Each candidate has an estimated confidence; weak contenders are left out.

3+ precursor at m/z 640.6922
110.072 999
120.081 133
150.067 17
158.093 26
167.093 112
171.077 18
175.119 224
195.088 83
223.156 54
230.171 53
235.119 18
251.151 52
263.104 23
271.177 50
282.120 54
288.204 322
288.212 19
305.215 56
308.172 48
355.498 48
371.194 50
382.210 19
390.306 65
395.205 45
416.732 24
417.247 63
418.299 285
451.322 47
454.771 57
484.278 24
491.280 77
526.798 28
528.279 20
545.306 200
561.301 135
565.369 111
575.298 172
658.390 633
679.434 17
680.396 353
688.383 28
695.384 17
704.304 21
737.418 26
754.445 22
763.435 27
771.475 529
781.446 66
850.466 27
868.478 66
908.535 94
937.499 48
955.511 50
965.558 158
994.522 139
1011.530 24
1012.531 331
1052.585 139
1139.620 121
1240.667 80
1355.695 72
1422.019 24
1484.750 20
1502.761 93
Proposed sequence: (+304.21)-IFDTSSGHLIQELR, probability 0.99
Molecular formula: C79[13C]7H139N21[15N]2O26
Calculated monoisotopic mass: 1919.0437 Da
Share of listed intensity explained: 91%
Bond coverage: 13 of 13
Protein: WD repeat domain phosphoinositide-interacting protein 3 (Wdr45b, Q9CR39)
Precursor neutral mass: 1919.055 Da
Residues the ladder does not order: none
Interpreted peaks: H immonium at 110.072; F immonium at 120.081; y1-NH3 at 158.093; int(GH-CO) at 167.093; y1 at 175.119; int(GH) at 195.088; int(HL-CO) at 223.156; int(HL) at 251.151; int(FD) at 263.104; y2-NH3 at 271.177; int(SGH) at 282.120; y2 at 288.204; intact tag at 305.215; int(GHL) at 308.172; int(IQE) at 371.194; a1 at 390.306; int(SGHL) at 395.205; y3 at 417.247; b1 at 418.299; y7++ at 454.771; int(LIQE) at 484.278; y9++ at 526.798; y4-NH3 at 528.279; y4 at 545.306; b2 at 565.369; b8++ at 575.298; y5 at 658.390; b3 at 680.396; b10++ at 688.383; y6-NH3 at 754.445; b4-H2O at 763.435; y6 at 771.475; b4 at 781.446; b5-H2O at 850.466; b5 at 868.478; y7 at 908.535; b6-H2O at 937.499; b6 at 955.511; y8 at 965.558; b7-H2O at 994.522; b7 at 1012.531; y9 at 1052.585; y10 at 1139.620; y11 at 1240.667; y12 at 1355.695; y13-H2O at 1484.750; y13 at 1502.761

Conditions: Biological source: Mus musculus. The study examines how protein solubility (the insoluble proteome) changes in mouse white adipose tissue with aging. Soluble and insoluble tissue fractions were labeled with 18-plex TMT, pooled into one mix, and analyzed as a series of basic pH reverse phase fractions. Tissue fractions run on short SDS gels, in-gel trypsin digestion, 18-plex TMT labeling, pooling, basic pH reverse phase fractionation; nano C18 90 min gradient, Q Exactive HF data-dependent HCD MS/MS. Recorded for this sample: run type: fraction series; material: white adipose tissue; fraction: basic pH reverse phase fraction 40. The protease here was trypsin. Fragmentation by HCD; spectra measured on Q Exactive HF.